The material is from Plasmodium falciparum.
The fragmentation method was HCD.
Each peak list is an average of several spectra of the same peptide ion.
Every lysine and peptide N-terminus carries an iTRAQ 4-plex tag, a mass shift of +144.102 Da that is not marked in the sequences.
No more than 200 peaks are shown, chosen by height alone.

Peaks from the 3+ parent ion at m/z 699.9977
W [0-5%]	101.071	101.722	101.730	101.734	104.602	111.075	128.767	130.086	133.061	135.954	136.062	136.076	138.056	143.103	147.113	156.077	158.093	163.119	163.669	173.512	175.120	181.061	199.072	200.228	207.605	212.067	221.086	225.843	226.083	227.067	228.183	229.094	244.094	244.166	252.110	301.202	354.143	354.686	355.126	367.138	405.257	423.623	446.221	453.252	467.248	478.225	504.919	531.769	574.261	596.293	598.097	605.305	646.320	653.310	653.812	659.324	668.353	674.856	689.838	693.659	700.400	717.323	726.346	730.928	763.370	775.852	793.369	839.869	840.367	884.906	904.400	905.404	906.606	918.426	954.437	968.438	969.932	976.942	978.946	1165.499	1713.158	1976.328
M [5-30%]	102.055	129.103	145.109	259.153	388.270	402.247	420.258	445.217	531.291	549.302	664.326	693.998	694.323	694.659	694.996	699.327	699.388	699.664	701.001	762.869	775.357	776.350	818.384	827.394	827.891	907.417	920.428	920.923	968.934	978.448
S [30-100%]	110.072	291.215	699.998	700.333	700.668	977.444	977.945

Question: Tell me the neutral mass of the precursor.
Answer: 2096.971 Da, i.e. (m/z − 1.00728) × 3.

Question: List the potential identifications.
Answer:
1. NADESKEENEDEEK, 99%

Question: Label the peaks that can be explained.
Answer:
  102.055 imm. E
  145.109 cleaved tag
  226.083 internal-EN-H2O
  244.094 internal-EN
  259.153 b1
  291.215 y1
  402.247 y2-H2O
  420.258 y2
  445.217 b3
  446.221 b3 isotope
  467.248 b6^2
  531.291 y3-H2O
  531.769 b7^2
  549.302 y3
  574.261 b4
  596.293 b8^2
  646.320 y4-H2O
  653.310 b9^2
  653.812 b9^2 isotope
  664.326 y4
  693.998 precursor-H2O^3
  694.323 precursor-NH3^3
  694.659 precursor-NH3^3 isotope
  694.996 precursor-NH3^3 2nd isotope
  699.998 precursor^3
  700.333 precursor^3 isotope
  700.668 precursor^3 2nd isotope
  701.001 precursor^3 3rd isotope
  762.869 y10^2
  763.370 y10^2 isotope
  775.357 b11^2
  775.852 b11^2 isotope
  776.350 y5-NH3
  793.369 y5
  818.384 y11-H2O^2
  827.394 y11^2
  827.891 y11^2 isotope
  839.869 b12^2
  840.367 b12^2 isotope
  884.906 y12^2
  904.400 b13^2
  907.417 y6
  920.428 y13^2
  920.923 y13^2 isotope
  1165.499 y8

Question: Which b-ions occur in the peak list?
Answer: b1, b3, b4, b6, b7, b8, b9, b11, b12 and b13.

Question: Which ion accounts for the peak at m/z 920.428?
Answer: The signal at m/z 920.428 is annotated y13^2: the last 13 residues (ADESKEENEDEEK), charge 2+.

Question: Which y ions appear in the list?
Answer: y1, y2, y3, y4, y5, y6, y8, y10, y11, y12 and y13.